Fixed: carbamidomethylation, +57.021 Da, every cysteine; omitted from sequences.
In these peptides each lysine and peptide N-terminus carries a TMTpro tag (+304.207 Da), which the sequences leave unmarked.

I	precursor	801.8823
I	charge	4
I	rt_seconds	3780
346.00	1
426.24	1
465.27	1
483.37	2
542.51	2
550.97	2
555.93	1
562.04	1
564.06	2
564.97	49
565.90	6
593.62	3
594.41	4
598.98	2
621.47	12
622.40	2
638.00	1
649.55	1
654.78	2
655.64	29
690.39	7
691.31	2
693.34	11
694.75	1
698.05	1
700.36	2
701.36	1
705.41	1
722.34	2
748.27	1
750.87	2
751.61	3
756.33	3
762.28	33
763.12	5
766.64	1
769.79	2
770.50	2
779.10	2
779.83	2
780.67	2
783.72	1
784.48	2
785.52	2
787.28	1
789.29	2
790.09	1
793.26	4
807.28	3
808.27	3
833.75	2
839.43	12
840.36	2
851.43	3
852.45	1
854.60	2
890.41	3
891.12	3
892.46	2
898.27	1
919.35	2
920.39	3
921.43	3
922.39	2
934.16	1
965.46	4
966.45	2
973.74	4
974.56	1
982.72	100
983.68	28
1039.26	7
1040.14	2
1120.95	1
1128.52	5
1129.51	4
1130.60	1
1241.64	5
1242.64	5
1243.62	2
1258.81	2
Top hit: CQEENYLPSPCQSGQKPCGSGGR
Confidence: confident
Modified residues: only the fixed ones | Formula: C119[13C]14H212N36[15N]4O45S3 | Matched intensity: 64% | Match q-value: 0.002
Fragment matches: [(564.97, "b(6)++"), (621.47, "b(7)++"), (655.64, "y(16)+++"), (690.39, "y(7)"), (691.31, "y(7) M+1"), (693.34, "y(17)+++"), (722.34, "b(3)"), (762.28, "y(12)++"), (851.43, "b(4)"), (852.45, "b(4) M+1"), (890.41, "y(14)++"), (965.46, "b(5)"), (966.45, "b(5) M+1"), (982.72, "y(16)++"), (1039.26, "y(17)++"), (1128.52, "b(6)"), (1129.51, "b(6) M+1"), (1241.64, "b(7)"), (1242.64, "b(7) M+1")]

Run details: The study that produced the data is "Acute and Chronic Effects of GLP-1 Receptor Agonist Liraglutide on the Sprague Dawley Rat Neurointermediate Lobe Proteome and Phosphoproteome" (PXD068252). Sample organism: Rattus norvegicus. Conditions of this sample: material: neurointermediate lobe of pituitary; strain: Sprague Dawley; fraction: 10. Enzyme used for proteolysis: trypsin. Acquired on Orbitrap Fusion Lumos with CID. Expect fragment mass errors of up to 0.5 m/z.